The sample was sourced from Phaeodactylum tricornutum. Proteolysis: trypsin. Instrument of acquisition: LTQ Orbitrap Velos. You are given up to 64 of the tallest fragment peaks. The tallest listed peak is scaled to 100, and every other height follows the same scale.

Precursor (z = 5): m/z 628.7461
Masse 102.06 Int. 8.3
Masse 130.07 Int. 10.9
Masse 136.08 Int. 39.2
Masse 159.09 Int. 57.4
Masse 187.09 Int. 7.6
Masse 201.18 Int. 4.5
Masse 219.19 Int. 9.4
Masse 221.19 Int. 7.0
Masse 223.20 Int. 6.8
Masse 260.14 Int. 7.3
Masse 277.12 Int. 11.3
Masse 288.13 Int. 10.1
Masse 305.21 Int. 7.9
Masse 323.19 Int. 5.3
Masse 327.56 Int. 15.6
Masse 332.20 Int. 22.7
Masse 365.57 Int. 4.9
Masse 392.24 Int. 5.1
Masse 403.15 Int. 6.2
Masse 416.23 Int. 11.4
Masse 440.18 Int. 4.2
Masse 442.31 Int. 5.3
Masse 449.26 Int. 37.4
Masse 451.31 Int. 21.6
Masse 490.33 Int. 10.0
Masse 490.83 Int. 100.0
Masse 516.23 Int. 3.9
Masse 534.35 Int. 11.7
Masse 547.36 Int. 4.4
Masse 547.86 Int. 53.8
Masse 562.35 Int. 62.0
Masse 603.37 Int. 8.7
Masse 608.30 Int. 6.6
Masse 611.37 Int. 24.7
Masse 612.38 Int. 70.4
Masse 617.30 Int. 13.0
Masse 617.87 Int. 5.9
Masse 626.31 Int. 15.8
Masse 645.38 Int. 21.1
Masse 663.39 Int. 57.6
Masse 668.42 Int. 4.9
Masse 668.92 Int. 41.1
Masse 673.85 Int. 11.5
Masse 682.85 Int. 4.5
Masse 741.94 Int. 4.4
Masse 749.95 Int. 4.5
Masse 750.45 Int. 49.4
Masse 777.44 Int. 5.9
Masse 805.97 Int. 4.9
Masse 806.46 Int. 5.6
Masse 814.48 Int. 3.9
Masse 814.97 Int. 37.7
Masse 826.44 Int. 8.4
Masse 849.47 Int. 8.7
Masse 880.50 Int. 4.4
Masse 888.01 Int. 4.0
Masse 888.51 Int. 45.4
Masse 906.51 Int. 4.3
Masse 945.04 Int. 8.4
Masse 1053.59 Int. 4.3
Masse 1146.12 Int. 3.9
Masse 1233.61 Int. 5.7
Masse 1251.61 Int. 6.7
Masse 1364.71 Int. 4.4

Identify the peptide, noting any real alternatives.
(+304.21)-SGITWGEDTLFEYLENPK(+304.21)K(+304.21)
Conf.: 0.99

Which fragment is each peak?
ion	m/z
y1	451.31
y2(2+)	442.31
y3(2+)	490.83
y3(3+)	327.56
y4(2+)	547.86
y4(3+)	365.57
y5(2+)	612.38
y6(2+)	668.92
y7(2+)	750.45
y8(2+)	814.97
y9(2+)	888.51
y10(2+)	945.04
y14(2+)	1146.12
y15(3+)	826.44
b1	392.24
b2	449.26
b3	562.35
b4	663.39
b5	849.47
b9	1251.61
b10	1364.71
y5-18(2+)	603.37
y7-17(2+)	741.94
y8-18(2+)	805.97
y8-17(2+)	806.46
b4-18	645.38
b9-18	1233.61
a3	534.35
TW-28 internal	260.14
FE internal	277.12
TW internal	288.13
GEDT internal	403.15
FEY internal	440.18
Imm-E	102.06
Imm-Y	136.08
Imm-W	159.09

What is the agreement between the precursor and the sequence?
Compared with the calculated m/z (628.7474), the error amounts to -2.0 ppm.